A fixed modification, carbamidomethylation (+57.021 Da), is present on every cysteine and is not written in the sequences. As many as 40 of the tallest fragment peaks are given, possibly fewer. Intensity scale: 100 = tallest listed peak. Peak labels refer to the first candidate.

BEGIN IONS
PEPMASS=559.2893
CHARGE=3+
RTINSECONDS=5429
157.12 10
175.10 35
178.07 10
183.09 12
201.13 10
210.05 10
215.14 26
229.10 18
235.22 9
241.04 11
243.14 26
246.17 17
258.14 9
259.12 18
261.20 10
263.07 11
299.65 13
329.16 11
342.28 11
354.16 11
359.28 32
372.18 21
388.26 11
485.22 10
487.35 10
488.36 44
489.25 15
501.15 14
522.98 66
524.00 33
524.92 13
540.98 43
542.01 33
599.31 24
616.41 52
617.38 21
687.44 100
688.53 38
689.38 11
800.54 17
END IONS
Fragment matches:
ion	m/z
y1	175.10
y2	246.17
y3	359.28
y4	488.36
y5	616.41
y6	687.44
y7	800.54
b2	243.14
b3	372.18
b4	501.15
y1-H2O	157.12
y3-NH3	342.28
y5-NH3	599.31
b3-H2O	354.16
a2	215.14
y4 isotope	489.25
y5 isotope	617.38
y6 isotope	688.53
Best candidate: LEEEIDFLAQELAR (prob. 0.99)
Bond coverage: 10 of 13; Neutral mass: 1674.846 Da; Stretches of unproven order: L1-E2, I5-F7

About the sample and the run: The protease used was trypsin. The data were collected using HCD fragmentation. Fragments were measured at unit resolution, so match them within 0.5 m/z.